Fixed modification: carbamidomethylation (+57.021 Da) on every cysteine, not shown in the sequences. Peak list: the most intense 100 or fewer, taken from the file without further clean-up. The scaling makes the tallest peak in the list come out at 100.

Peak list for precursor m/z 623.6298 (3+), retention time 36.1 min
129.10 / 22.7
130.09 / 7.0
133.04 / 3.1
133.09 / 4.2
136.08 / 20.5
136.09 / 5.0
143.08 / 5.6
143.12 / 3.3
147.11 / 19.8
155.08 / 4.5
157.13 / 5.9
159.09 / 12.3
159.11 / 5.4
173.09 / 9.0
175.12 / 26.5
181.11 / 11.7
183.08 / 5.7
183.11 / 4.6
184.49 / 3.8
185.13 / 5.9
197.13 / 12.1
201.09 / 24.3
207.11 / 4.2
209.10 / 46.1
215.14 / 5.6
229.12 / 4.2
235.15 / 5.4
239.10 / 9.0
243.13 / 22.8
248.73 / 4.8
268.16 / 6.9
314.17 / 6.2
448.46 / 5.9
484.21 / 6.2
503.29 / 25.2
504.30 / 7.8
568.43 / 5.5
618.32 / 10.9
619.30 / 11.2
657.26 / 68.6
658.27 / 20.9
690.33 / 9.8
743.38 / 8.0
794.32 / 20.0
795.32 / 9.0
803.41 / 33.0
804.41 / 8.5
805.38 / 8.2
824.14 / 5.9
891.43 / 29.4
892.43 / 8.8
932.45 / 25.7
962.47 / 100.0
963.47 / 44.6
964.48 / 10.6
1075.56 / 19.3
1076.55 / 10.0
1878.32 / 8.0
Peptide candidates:
* HAFDADHIACIDNTIR (secure)
Modifications: only the fixed ones | Calculated mass: 1867.8635 Da | Precursor mass error: +2.2 ppm | Share of listed intensity explained: 58% | Bond coverage: 8 of 15 | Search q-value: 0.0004 | Protein: High-affinity nickel-transport protein NixA (nixA, Q48262) | Position in protein: 44-59
Peak labels: 133.04: imm(C(cam)); 157.13: int IA-CO; 175.12: y1; 181.11: a2; 185.13: int IA; 197.13: int TI-H2O; 209.10: b2; 215.14: int TI; 229.12: int ID; 503.29: y4; 504.30: y4 13C; 618.32: y5; 657.26: b6; 658.27: b6 13C; 794.32: b7; 795.32: b7 13C; 891.43: y7; 892.43: y7 13C; 962.47: y8; 963.47: y8 13C; 964.48: y8 13C2; 1075.56: y9

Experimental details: Protease: trypsin.